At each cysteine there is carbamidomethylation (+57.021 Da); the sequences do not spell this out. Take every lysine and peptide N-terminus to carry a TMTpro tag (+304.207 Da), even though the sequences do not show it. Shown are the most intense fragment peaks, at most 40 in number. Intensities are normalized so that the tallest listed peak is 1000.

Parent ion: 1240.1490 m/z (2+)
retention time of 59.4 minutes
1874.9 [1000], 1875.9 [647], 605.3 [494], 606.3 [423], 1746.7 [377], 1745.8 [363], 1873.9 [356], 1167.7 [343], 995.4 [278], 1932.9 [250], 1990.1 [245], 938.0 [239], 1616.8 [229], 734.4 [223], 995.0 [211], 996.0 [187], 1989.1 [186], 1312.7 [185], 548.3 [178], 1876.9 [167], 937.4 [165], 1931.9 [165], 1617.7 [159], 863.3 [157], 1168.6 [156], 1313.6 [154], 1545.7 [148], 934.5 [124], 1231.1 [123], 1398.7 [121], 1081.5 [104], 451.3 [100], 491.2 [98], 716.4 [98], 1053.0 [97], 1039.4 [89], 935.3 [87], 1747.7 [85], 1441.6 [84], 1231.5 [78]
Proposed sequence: ADDKEACFAEEGPK
Posterior probability: 0.99
Modifications: only the fixed ones; Molecular formula: C89[13C]21H174N20[15N]6O35S; Calculated monoisotopic mass: 2478.2882 Da; Precursor mass error: -1.9 ppm; Intensity explained: 81%; Bonds covered: 12 of 13
Assigned peaks: y1 451.3; y2 548.3; y3 605.3; y4 734.4; y5 863.3; y6 934.5; y7 1081.5; y9 1312.7; y10 1441.6; y11 1873.9; y11(2+) 937.4; y12 1989.1; y12(2+) 995.4; y13(2+) 1053.0; b2 491.2; b5 1167.7; b7 1398.7; b8 1545.7; b9 1616.8; b10 1745.8; b11 1874.9; b12 1931.9; y4-18 716.4; p-18(2+) 1231.1; y6 isotope 935.3; b5 isotope 1168.6; y9 isotope 1313.6; b9 isotope 1617.7; b10 isotope 1746.7; b11 isotope 1875.9; y12 isotope 1990.1

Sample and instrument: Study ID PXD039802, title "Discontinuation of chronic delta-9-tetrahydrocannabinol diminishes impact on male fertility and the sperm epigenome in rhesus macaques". Organism of origin: Macaca mulatta. The sample: run type: fraction series; material: seminal fluid; mixed conditions: pre-THC, moderate THC, heavy THC and post-discontinuation samples plus pooled reference. Enzyme: trypsin. Run on Orbitrap Fusion. Fragment masses are of low resolution, good to about 0.5 m/z.